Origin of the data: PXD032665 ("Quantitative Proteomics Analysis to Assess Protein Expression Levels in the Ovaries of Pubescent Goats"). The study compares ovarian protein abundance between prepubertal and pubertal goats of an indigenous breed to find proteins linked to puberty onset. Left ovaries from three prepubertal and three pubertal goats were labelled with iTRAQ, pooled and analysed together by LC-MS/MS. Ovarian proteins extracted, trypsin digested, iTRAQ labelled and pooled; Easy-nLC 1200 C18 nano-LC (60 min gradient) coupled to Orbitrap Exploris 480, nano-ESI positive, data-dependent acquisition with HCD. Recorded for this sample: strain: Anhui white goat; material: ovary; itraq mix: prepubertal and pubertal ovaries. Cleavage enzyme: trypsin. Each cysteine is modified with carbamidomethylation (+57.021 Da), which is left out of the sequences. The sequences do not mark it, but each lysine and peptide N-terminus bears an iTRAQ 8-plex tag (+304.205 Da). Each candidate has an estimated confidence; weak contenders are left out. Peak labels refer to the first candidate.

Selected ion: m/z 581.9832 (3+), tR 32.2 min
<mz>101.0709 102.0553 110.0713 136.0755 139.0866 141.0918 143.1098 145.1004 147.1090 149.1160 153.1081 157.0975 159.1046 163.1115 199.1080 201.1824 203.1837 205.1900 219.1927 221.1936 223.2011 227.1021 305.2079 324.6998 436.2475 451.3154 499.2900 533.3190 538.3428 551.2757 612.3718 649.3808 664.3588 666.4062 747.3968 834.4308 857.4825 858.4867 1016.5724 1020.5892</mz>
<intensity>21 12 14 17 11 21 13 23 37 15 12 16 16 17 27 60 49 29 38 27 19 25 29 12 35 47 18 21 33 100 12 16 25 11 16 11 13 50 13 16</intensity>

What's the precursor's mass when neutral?
Subtract 1.00728 from the m/z and multiply the result by 3: 1742.928 Da.

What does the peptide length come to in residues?
10 residues in total.

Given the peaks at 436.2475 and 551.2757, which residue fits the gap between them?
A gap of 115.0282 fits aspartate (D), residue mass 115.0269.

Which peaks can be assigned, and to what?
451.32: y1 +K
538.34: y2 +S
666.41: y3 +Q
436.25: b1 +M
551.28: b2 +D
664.36: b3 +I
649.38: y3-NH3
324.70: y3-H2O^2
747.40: b4-H2O
834.43: b5-H2O
101.07: Imm-Q
102.06: Imm-E
305.21: cleaved tag

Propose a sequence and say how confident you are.
MDITSPEQSK
P(correct): 99%

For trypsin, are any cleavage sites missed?
None present.

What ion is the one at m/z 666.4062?
You are looking at y3 at m/z 666.4062, which corresponds to the last 3 residues (QSK), charge 1+.